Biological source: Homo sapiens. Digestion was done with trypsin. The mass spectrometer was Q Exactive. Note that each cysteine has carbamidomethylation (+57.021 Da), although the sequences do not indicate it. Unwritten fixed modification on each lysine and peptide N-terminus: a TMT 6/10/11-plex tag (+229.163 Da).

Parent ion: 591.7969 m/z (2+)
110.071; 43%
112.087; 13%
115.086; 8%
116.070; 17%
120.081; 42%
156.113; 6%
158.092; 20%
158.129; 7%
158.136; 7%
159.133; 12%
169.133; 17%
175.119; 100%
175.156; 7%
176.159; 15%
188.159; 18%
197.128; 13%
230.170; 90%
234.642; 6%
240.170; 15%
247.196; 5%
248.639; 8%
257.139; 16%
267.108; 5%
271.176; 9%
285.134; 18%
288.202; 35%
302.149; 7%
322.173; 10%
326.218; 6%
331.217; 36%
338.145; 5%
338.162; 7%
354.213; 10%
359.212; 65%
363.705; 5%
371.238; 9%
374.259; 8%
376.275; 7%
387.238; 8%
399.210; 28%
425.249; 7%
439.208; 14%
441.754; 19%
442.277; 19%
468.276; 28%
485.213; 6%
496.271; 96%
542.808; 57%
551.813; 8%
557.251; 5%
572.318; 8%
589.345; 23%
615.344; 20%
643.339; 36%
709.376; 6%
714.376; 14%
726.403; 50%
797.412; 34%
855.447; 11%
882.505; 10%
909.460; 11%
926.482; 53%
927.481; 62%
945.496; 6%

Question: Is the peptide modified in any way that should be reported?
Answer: Yes, the peptide has phosphorylation on T5.

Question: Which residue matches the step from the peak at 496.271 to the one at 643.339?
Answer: Observed difference: 147.068. Matching residue: phenylalanine (F). Residue mass: 147.068.

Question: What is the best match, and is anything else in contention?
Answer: EHFAT[+79.9663]IR - very strong

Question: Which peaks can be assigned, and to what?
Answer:
y1	175.119
b2	496.271
intact tag	230.170
b1	359.212
prec-H3PO4++	542.808
y6-H3PO4	726.403
immonium H	110.071
immonium F	120.081
a1	331.217
b3	643.339
y2	288.202
b5-H3PO4	797.412
a2	468.276
b5-H3PO4++	399.210
y5-H3PO4	589.345
a3	615.344
y1-NH3	158.092
y4-H3PO4	442.277
int HF	285.134
int HF-CO	257.139
b4	714.376
immonium R-NH3	112.087
y3-H3PO4	371.238
y2-NH3	271.176
y6-H3PO4++	363.705